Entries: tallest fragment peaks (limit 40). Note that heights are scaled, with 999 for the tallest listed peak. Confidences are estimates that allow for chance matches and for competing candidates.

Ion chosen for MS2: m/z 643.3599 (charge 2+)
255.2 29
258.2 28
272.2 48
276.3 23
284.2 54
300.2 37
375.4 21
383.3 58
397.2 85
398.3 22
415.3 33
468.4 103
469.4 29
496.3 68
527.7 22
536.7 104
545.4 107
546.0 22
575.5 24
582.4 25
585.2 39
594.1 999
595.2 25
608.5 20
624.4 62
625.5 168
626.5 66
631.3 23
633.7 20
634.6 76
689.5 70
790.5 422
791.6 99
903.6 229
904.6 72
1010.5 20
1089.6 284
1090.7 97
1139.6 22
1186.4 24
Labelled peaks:
- 276.3: y2 +EK
- 375.4: y3 +V
- 575.5: y5 +SL
- 689.5: y6 +N
- 790.5: y7 +T
- 903.6: y8 +I
- 1089.6: y9 +W
- 545.4: y9++
- 594.1: y10++ +P
- 383.3: b3 +VPW
- 496.3: b4 +I
- 1010.5: b9
- 1139.6: b10 +E
- 258.2: y2-H2O
- 468.4: a4
- 791.6: y7 13C
- 904.6: y8 13C
- 1090.7: y9 13C
Leading candidate: VPWITNSLVEK
Estimated confidence: 99%
Mods: none
Theoretical neutral mass: 1284.7078 Da
Precursor mass error: -2.0 ppm
Bonds covered: 9 of 10
Observed mass: 1284.705 Da
Order not fixed by the main ion series: S7-L8

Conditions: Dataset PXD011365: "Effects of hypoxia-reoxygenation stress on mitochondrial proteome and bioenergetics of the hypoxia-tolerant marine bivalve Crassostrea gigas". The specimen is from Magallana gigas. Sample details: material: gill mitochondria. The protease used was trypsin. Fragmented by CID. Fragments were measured at unit resolution, so match them within 0.5 m/z.